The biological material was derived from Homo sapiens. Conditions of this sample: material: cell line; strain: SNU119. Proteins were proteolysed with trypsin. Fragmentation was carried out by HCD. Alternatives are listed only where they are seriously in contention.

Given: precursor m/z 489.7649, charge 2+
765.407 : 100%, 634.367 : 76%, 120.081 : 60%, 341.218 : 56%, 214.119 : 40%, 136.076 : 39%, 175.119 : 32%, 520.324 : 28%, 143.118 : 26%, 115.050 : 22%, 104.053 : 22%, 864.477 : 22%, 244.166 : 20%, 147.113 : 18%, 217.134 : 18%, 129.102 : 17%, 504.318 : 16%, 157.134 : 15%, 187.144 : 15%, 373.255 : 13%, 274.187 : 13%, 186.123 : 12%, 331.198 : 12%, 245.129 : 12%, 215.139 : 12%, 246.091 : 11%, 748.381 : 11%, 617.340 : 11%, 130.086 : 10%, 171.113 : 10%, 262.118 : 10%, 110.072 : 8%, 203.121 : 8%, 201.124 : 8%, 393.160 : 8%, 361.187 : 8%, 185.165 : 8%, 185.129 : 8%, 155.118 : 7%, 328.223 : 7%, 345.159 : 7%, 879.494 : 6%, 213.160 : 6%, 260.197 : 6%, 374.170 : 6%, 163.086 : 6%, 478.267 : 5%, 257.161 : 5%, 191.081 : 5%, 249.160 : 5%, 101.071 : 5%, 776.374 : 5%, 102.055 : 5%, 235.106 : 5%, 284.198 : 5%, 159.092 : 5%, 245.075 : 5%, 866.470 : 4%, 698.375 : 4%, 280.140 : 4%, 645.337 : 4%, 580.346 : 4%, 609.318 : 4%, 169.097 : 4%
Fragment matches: y1 at 175.119, y2 at 274.187, y3 at 373.255, y4 at 520.324, y5 at 634.367, y6 at 765.407, y7 at 864.477, b1 at 115.050, b2 at 214.119, b3 at 345.159, y2-NH3 at 257.161, y5-NH3 at 617.340, y6-NH3 at 748.381, a2 at 186.123, internal MN at 246.091, internal NF at 262.118, internal NFV at 361.187, internal MNF at 393.160, immonium M at 104.053, immonium F at 120.081
ID: (carb)-AVMNFVVR
P(correct): 0.99
Chemical formula: C43H71N13O11S; Monoisotopic mass: 977.5117 Da; Intensity explained: 52%; Source protein: Multifunctional procollagen lysine hydroxylase and glycosyltransferase LH3 (PLOD3, O60568); Protein positions: 648-655; Residues whose order the peaks leave open: none